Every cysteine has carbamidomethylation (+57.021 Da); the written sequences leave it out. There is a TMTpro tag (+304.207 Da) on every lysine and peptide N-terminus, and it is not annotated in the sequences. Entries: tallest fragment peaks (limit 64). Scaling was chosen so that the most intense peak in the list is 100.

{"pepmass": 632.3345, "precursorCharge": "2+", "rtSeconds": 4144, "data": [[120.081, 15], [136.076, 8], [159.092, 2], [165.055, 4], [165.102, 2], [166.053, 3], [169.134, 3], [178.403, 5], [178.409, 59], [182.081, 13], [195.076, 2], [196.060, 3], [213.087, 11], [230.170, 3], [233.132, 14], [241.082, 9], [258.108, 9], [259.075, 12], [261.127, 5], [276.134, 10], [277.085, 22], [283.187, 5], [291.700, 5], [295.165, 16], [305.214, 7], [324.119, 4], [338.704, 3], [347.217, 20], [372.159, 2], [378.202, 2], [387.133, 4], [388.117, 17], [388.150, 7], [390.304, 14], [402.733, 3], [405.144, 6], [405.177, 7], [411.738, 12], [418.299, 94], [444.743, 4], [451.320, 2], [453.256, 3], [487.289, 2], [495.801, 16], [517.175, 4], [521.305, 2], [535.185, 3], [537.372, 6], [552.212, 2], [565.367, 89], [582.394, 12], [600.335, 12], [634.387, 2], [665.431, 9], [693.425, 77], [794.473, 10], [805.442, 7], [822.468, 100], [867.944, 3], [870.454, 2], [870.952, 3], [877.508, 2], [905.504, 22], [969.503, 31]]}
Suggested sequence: IFQEM[Oxidation]LY (confidence 99%)
Precursor mass error: +0.2 ppm
Intensity explained: 72%
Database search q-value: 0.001
Protein match: Spectrin beta chain, non-erythrocytic 1 (SPTBN1, Q01082)
Specificity: one end was not made by the enzyme
Ions assigned:
| m/z | ion |
|---|---|
| 120.081 | immonium F |
| 136.076 | immonium Y |
| 182.081 | y1 |
| 233.132 | int. M[Oxidation]L-28 |
| 258.108 | int. QE |
| 259.075 | int. EM[Oxidation]-18 |
| 261.127 | int. M[Oxidation]L |
| 276.134 | int. FQ |
| 277.085 | int. EM[Oxidation] |
| 295.165 | y2 |
| 305.214 | cleaved tag |
| 378.202 | y3-64 |
| 387.133 | int. QEM[Oxidation]-18 |
| 390.304 | a1 |
| 405.144 | int. QEM[Oxidation] |
| 405.177 | int. FQE |
| 418.299 | b1 |
| 537.372 | a2 |
| 552.212 | int. FQEM[Oxidation] |
| 565.367 | b2 |
| 600.335 | prec-64^2+ |
| 665.431 | a3 |
| 693.425 | b3 |
| 794.473 | a4 |
| 805.442 | b4-17 |
| 822.468 | b4 |
| 905.504 | b5-64 |
| 969.503 | b5 |

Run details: Sample from Homo sapiens. Digestion: trypsin. Spectra were acquired by HCD fragmentation; the instrument was Orbitrap Fusion Lumos.